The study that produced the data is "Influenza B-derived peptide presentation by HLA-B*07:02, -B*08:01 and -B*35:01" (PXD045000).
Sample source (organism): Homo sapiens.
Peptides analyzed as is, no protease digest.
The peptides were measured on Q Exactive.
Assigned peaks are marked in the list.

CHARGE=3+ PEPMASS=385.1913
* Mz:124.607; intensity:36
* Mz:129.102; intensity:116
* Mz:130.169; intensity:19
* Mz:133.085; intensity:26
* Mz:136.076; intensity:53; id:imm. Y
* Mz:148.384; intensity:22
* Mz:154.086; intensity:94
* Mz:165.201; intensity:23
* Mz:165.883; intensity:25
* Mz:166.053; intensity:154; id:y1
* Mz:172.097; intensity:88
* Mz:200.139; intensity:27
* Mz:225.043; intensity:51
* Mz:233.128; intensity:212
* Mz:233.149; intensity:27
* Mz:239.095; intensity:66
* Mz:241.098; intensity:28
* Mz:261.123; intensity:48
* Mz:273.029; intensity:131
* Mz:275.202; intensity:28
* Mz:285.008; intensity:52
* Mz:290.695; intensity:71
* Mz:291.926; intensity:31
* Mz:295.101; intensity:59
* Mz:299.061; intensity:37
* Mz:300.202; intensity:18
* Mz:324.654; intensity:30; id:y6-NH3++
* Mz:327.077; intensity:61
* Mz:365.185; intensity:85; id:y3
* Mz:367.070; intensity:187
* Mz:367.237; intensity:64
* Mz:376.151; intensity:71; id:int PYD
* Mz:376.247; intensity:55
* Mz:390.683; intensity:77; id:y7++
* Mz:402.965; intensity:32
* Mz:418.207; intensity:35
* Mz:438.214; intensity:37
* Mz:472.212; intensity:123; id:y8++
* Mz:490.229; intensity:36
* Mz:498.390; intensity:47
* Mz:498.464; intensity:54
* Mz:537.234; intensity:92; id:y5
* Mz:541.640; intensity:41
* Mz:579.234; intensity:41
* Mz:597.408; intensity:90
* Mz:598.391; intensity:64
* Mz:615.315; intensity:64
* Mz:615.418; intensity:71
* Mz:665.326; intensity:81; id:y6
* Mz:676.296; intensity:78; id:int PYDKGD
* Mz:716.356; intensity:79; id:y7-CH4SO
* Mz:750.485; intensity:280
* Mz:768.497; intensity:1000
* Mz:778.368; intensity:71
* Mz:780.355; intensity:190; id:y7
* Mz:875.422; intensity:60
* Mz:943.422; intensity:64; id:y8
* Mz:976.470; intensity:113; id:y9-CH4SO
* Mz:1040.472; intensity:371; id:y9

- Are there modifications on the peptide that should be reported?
  Yes, modified as follows: oxidation on M10.

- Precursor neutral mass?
  1152.552 Da, calculated as (m/z − 1.00728) × 3.

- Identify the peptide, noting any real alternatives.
  IPYDKGDAKM(ox)
Estimated probability: 0.99